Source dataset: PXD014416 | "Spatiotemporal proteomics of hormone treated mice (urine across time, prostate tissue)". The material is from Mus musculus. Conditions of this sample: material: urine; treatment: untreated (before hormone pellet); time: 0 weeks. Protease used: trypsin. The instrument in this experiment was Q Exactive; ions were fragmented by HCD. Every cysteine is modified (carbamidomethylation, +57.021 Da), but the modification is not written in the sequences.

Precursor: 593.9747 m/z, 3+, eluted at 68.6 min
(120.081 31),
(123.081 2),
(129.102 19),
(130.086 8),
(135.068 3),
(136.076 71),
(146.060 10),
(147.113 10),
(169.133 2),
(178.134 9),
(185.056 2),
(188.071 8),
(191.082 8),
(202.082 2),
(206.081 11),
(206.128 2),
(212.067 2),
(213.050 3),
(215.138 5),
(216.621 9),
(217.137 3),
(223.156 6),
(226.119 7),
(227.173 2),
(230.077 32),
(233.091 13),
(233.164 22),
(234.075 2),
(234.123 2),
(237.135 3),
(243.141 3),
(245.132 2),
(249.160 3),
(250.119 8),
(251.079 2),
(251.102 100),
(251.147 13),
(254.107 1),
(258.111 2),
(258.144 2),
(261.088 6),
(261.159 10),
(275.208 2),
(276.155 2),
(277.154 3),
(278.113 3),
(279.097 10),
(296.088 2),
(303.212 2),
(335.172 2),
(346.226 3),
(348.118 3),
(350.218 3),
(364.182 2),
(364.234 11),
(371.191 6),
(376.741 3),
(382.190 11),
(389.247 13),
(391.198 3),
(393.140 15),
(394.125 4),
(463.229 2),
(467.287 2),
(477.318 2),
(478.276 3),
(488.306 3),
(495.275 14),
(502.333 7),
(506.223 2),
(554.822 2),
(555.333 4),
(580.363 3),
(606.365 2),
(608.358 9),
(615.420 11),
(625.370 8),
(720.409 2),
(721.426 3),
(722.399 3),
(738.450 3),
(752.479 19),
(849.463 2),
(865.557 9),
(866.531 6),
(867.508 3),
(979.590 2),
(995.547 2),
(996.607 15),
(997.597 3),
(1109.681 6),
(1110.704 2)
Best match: DYDNYIMIHLINKK
Conf.: almost certain
Mods: none
Calculated monoisotopic mass: 1778.9025 Da
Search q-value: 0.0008
Precursor neutral mass: 1778.902 Da
Cleavage: one end was not made by the enzyme
Order taken from the database: D1-Y2, N4-Y5
Fragment matches: 147.11 -> y1; 275.21 -> y2; 389.25 -> y3; 502.33 -> y4; 615.42 -> y5; 752.48 -> y6; 376.74 -> y6^2+; 865.56 -> y7; 996.61 -> y8; 1109.68 -> y9; 279.10 -> b2; 394.13 -> b3; 129.10 -> y1-H2O; 130.09 -> y1-NH3; 261.09 -> b2-H2O; 251.10 -> a2; 202.08 -> int. DN-CO; 217.14 -> int. IM-CO; 230.08 -> int. DN; 245.13 -> int. IM; 249.16 -> int. YI-CO; 250.12 -> int. NY-CO; 277.15 -> int. YI; 278.11 -> int. NY; 364.23 -> int. IHL; 382.19 -> int. MIH; 391.20 -> int. NYI; 393.14 -> int. YDN; 477.32 -> int. IHLI; 478.28 -> int. HLIN; 495.28 -> int. IMIH; 506.22 -> int. DNYI; 136.08 -> imm(Y)